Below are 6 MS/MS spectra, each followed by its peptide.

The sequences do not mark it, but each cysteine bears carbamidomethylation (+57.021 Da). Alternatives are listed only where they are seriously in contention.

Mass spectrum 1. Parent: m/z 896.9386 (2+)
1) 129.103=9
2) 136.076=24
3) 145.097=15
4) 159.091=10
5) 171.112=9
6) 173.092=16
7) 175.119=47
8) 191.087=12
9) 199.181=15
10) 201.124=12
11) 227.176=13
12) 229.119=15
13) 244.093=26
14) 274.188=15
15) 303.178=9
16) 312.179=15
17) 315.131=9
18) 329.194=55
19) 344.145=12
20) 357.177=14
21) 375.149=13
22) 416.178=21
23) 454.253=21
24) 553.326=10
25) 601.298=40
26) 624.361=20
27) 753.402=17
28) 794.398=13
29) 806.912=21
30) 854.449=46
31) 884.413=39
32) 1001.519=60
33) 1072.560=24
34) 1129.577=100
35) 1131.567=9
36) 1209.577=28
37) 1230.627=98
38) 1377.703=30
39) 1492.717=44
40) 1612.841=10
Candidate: AGIDLNPLDPADPDDVR (probable, 90%)
PTMs: none
Error: -0.7 ppm
Residues the ladder does not order: A1-D4, L5-N6, P7-D9, P10-D12, P13-D15
Ions assigned: 175.119 [y1], 274.188 [y2], 601.298 [y5], 884.413 [y8], 1209.577 [y11], 357.177 [b4]

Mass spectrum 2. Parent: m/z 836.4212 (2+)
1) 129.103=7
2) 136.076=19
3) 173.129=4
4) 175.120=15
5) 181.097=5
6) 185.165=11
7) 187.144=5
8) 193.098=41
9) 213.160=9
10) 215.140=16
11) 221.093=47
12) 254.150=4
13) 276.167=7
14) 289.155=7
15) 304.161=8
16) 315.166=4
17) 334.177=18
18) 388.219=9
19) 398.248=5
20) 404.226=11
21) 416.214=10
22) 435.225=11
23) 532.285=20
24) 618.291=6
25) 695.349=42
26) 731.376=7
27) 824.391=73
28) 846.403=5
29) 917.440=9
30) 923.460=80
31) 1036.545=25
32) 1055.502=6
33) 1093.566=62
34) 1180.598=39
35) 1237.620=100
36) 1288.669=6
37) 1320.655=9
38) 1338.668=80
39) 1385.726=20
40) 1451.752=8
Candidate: GYLTGSGLVEYQQTR (secure, 99%)
PTMs: none
Error: +0.9 ppm
Residues the ladder does not order: G1-Y2
Ions assigned: 175.120 [y1], 276.167 [y2], 404.226 [y3], 532.285 [y4], 695.349 [y5], 824.391 [y6], 923.460 [y7], 1036.545 [y8], 1093.566 [y9], 1180.598 [y10], 1237.620 [y11], 1338.668 [y12], 1451.752 [y13], 221.093 [b2], 334.177 [b3], 435.225 [b4], 1320.655 [y12-H2O], 618.291 [b7-H2O], 731.376 [b8-H2O], 193.098 [a2], 185.165 [internal LV-CO], 187.144 [internal LT-CO], 213.160 [internal LV], 215.140 [internal LT], 315.166 [internal GSGL], 136.076 [Imm-Y]

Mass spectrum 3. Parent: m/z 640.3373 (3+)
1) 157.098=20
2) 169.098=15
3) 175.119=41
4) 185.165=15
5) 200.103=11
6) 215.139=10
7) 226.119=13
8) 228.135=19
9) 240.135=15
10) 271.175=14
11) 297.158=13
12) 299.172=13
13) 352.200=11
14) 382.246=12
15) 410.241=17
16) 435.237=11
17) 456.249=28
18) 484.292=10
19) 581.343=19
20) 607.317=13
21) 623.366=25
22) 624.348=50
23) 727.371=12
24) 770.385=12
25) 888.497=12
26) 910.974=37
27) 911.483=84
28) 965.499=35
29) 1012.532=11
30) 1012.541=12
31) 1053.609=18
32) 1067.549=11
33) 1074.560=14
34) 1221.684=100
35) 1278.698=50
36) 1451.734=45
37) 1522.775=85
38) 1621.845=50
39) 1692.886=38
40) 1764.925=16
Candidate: TLHPASYIAPAAPGHPYR (probable, 90%)
PTMs: none
Error: +2.7 ppm
Residues the ladder does not order: T1-L2, P4-S6, I8-A9, P10-H15, P16-Y17
Ions assigned: 175.119 [y1], 435.237 [y3], 965.499 [y9], 215.139 [b2], 352.200 [b3], 607.317 [b6], 770.385 [b7], 727.371 [y14-NH3²⁺]

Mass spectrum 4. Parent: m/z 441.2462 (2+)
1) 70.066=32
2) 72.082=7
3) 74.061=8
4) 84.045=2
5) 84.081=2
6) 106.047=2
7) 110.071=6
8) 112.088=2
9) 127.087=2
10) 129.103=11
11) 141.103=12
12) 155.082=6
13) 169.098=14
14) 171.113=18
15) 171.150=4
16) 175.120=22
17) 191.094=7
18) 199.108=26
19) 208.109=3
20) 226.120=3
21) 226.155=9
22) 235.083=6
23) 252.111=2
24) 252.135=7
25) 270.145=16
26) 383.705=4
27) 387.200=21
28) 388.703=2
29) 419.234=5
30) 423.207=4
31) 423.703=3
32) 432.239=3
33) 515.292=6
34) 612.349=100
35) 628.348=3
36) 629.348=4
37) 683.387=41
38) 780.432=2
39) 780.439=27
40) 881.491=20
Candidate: TPAPKPDR (secure, 99%)
PTMs: none
Error: +1.3 ppm
Residues the ladder does not order: P6-D7
Ions assigned: 175.120 [y1], 387.200 [y3], 515.292 [y4], 612.349 [y5], 683.387 [y6], 780.439 [y7], 199.108 [b2], 270.145 [b3], 252.135 [b3-H2O], 74.061 [a1], 171.113 [a2], 432.239 [prec-H2O²⁺], 881.491 [prec], 141.103 [internal PA-CO], 169.098 [internal PA], 226.155 [internal PK], 70.066 [Imm-P], 84.081 [Imm-K-NH3], 112.088 [Imm-R-NH3]

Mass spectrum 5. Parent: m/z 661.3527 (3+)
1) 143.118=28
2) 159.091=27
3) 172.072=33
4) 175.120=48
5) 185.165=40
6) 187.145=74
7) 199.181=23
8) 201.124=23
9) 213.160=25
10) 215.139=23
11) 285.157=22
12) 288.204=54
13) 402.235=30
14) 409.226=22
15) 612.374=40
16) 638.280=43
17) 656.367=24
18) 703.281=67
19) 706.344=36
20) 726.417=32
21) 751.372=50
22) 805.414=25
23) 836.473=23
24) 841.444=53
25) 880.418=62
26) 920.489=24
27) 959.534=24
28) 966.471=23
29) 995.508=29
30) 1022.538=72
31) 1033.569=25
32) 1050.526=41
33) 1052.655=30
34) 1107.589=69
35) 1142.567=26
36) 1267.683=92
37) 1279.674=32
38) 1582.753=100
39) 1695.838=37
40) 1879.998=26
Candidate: LAGTDVVLASDVDNPLTGPK (probable, 90%)
PTMs: none
Error: -0.3 ppm
Residues the ladder does not order: L1-V7, L8-A9, S10-V12, P15-L16, T17-K20
Ions assigned: 402.235 [y4], 612.374 [y6], 726.417 [y7], 841.444 [y8], 1142.567 [y11], 656.367 [b7]

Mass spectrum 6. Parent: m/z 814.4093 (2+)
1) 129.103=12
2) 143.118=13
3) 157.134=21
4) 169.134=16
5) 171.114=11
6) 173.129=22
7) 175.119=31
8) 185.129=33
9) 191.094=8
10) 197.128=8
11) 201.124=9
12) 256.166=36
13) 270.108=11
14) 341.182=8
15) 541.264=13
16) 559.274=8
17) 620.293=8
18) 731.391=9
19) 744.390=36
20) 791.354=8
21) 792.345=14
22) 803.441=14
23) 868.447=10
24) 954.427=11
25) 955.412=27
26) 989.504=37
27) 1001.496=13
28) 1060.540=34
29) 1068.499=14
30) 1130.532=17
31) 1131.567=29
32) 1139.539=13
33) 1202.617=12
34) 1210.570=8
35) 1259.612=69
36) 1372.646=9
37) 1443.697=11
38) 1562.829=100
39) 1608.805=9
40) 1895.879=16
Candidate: IAALEEQEPREEIT (probable, 90%)
PTMs: none
Error: -3.7 ppm
Residues the ladder does not order: I1-A2, L4-E5, Q7-E8, P9-T14
Ions assigned: 744.390 [y6], 1001.496 [y8], 1130.532 [y9], 1443.697 [y12], 185.129 [b2], 256.166 [b3], 157.134 [a2]

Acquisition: organism=Streptomyces rimosus subsp. rimosus. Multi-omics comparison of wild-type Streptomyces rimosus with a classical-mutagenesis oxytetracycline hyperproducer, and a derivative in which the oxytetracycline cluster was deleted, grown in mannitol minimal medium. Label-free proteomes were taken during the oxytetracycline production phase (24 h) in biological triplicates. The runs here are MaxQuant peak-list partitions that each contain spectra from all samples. Peptides were produced with trypsin as the protease. Acquired on Q Exactive HF. These are deconvoluted peaks, so an ion of higher charge, the precursor included, can appear at its 1+ m/z.